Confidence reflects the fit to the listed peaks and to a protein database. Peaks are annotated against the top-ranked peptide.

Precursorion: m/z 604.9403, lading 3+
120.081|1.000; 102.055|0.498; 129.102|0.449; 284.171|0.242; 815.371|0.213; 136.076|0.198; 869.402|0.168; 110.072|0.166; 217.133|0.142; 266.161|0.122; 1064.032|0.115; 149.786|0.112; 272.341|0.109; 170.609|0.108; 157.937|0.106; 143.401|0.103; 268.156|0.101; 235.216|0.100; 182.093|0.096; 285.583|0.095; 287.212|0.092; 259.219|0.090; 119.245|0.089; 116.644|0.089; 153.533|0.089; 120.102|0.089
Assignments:
102.055: E immonium
110.072: H immonium
120.081: F immonium
129.102: y1-H2O
136.076: Y immonium
266.161: y2-H2O
284.171: y2
815.371: y7
869.402: b7
Possible peptides: {"KLSDYDFEPFDGDHK": "60%", "another sequence or form": "40%"}
Precursor neutral mass: 1811.799 Da

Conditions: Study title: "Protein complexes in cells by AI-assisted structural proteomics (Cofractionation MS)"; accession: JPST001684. Material from Bacillus subtilis subsp. subtilis str. 168 was analysed. Recorded for this sample: strain: 168. The protease used was trypsin. Instrument | Q Exactive.